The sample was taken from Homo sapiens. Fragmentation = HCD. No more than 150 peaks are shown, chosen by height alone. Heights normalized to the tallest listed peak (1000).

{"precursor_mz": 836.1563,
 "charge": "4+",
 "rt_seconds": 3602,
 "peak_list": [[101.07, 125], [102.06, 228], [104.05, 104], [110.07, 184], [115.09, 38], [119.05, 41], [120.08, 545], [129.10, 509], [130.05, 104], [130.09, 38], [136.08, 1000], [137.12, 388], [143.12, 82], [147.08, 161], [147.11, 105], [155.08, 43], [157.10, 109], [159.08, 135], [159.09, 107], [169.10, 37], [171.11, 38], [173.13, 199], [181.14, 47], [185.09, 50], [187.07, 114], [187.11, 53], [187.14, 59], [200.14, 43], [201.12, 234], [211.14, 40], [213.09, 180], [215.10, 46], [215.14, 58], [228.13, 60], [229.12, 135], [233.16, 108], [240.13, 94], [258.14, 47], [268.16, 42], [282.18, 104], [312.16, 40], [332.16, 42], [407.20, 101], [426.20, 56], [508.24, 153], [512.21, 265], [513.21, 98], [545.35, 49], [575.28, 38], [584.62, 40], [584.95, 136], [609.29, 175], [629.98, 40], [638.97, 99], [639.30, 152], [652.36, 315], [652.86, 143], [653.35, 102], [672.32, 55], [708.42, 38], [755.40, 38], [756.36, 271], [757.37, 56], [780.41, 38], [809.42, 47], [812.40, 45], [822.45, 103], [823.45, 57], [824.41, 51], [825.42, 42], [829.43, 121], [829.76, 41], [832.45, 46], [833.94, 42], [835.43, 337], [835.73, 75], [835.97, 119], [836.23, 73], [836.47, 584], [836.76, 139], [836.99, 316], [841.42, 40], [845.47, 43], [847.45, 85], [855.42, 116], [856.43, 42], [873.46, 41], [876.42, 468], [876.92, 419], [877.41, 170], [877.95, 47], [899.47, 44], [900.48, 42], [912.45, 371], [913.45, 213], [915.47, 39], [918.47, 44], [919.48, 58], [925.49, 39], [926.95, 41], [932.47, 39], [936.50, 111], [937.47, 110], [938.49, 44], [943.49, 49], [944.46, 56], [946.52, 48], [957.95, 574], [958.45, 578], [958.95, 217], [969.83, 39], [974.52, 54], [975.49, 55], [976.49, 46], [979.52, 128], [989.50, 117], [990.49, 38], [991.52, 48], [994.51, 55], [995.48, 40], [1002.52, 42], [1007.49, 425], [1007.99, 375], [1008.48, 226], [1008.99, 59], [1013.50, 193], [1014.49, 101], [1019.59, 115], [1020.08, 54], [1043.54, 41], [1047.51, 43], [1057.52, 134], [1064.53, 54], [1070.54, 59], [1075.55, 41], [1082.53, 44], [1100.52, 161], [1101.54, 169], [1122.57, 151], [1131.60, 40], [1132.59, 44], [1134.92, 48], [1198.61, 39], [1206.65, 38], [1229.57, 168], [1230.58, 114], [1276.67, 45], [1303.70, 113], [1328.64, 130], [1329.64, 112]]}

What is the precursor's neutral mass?
A neutral mass of 3340.596 Da follows from (m/z − 1.00728) × 4.

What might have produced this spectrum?
(-17.03)-QERDPSKIKWGDAGAEYVVESTGVFTTMEK
Match confidence: confident, 99%

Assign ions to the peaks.
101.07 -> immonium Q | 102.06 -> immonium E | 104.05 -> immonium M | 120.08 -> immonium F | 129.10 -> y1-18 | 130.09 -> y1-17 | 136.08 -> immonium Y | 147.11 -> y1 | 157.10 -> internal GV | 159.08 -> internal TG | 159.09 -> immonium W | 185.09 -> internal PS | 187.07 -> internal DA | 201.12 -> internal VE-28 | 213.09 -> a2 | 229.12 -> internal VE | 258.14 -> y2-18 | 407.20 -> y3 | 508.24 -> y4 | 512.21 -> b4 | 513.21 -> b4+i | 584.62 -> b16^3 | 609.29 -> y5 | 638.97 -> b17^3 | 639.30 -> b17^3+i | 756.36 -> y6 | 757.37 -> y6+i | 855.42 -> y7 | 876.42 -> b16^2 | 876.92 -> b16^2+i | 912.45 -> y8 | 913.45 -> y8+i | 937.47 -> b8 | 957.95 -> b17^2 | 958.45 -> b17^2+i | 958.95 -> b17^2+2i | 995.48 -> y9-18 | 1007.49 -> b18^2 | 1007.99 -> b18^2+i | 1008.48 -> y19-18^2 | 1013.50 -> y9 | 1100.52 -> y10 | 1229.57 -> y11 | 1230.58 -> y11+i | 1328.64 -> y12 | 1329.64 -> y12+i

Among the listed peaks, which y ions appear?
y1, y3, y4, y5, y6, y7, y8, y9, y10, y11 and y12.